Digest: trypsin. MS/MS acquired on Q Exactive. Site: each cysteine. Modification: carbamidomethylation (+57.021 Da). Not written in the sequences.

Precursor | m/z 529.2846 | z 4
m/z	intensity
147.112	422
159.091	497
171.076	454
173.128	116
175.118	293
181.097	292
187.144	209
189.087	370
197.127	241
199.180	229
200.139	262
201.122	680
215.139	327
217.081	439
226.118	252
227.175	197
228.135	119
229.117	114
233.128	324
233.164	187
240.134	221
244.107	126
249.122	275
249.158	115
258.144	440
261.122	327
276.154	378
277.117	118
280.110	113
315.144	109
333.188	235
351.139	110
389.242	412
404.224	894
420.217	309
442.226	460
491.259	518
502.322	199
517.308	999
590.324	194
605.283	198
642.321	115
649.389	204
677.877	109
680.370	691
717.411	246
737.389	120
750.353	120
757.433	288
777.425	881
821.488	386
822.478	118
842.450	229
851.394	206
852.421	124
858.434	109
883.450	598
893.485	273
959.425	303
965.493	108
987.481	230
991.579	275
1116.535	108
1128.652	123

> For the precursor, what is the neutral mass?
First m/z − 1.00728, then × 4: 2113.109 Da.

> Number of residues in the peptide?
A total of 19 residues.

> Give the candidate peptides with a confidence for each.
TDITSDKPQHGITAFLIEK, probability 99%

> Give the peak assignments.
147.112  y1
276.154  y2
389.242  y3
502.322  y4
649.389  y5
821.488  y7
991.579  y9
1128.652  y10
842.450  y15++
217.081  b2
258.144  y2-H2O
189.087  a2

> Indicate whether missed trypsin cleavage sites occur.
Count: 0.

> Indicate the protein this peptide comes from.
Isovaleryl-CoA dehydrogenase, mitochondrial (MEDL_28929, A0A8S3S9V9), residues 433 to 451; number of other genes with the same peptide: 1.

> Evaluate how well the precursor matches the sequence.
The error is +1.8 ppm relative to the theoretical m/z of 529.2837.

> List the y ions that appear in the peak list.
y1, y2, y3, y4, y5, y7, y9, y10 and y15.